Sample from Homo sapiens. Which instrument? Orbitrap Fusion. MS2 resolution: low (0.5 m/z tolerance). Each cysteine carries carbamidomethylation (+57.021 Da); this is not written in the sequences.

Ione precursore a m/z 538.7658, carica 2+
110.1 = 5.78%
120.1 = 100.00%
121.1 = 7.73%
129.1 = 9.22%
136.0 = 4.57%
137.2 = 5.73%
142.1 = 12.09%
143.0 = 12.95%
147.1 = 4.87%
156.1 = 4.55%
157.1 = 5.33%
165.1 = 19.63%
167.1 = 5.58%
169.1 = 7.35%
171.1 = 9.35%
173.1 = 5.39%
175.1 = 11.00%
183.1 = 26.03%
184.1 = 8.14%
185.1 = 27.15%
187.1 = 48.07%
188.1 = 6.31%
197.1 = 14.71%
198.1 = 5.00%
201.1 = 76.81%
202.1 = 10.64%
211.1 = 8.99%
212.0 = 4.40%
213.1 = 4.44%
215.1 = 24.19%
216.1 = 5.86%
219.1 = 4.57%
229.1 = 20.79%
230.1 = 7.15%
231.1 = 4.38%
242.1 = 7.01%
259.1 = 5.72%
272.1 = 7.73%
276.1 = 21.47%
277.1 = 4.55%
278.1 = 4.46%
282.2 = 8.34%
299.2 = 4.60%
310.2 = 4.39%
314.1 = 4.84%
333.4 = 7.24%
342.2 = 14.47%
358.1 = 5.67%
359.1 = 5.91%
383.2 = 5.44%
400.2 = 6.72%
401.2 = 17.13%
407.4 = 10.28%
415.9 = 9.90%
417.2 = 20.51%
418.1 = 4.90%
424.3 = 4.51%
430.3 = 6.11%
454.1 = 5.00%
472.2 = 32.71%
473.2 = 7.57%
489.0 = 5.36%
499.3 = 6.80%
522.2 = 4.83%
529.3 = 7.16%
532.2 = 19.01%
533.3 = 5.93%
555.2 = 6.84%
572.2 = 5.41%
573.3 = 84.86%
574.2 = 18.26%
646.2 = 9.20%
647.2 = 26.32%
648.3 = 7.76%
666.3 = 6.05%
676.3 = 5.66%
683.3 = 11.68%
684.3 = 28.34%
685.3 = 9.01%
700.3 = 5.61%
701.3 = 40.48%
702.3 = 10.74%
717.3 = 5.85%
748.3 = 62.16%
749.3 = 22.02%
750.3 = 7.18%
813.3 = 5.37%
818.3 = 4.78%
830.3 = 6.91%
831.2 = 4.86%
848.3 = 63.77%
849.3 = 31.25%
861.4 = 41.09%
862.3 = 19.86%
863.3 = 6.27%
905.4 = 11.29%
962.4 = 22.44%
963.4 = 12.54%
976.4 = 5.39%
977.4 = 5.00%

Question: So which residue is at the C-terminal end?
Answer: Arginine (R)

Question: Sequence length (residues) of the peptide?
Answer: The peptide has 9 residues.

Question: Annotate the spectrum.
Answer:
m/z 185.1: y1
m/z 314.1: y2
m/z 401.2: y3
m/z 472.2: y4
m/z 573.3: y5
m/z 701.3: y6
m/z 848.3: y7
m/z 229.1: b2
m/z 676.3: b6
m/z 167.1: y1-H2O
m/z 383.2: y3-H2O
m/z 454.1: y4-H2O
m/z 555.2: y5-H2O
m/z 683.3: y6-H2O
m/z 684.3: y6-NH3
m/z 830.3: y7-H2O
m/z 211.1: b2-H2O
m/z 358.1: b3-H2O
m/z 201.1: a2
m/z 120.1: Imm-F
m/z 473.2: y4 isotope
m/z 574.2: y5 isotope
m/z 685.3: y6-NH3 isotope
m/z 702.3: y6 isotope
m/z 849.3: y7 isotope

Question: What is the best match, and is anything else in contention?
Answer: EVFQTASER(+10)
Confidence in the match: 99%
Other possibilities: none in contention

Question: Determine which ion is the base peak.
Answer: Assignment for m/z 120.1: Imm-F, i.e. the immonium ion of phenylalanine.

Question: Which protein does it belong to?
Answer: MMS19 nucleotide excision repair protein homolog (MMS19, Q96T76), residues 308 to 316.

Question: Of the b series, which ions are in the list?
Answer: b2 and b6.

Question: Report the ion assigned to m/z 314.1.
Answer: The ion at m/z 314.1 is y2, corresponding to the last 2 residues (ER), charge 1+.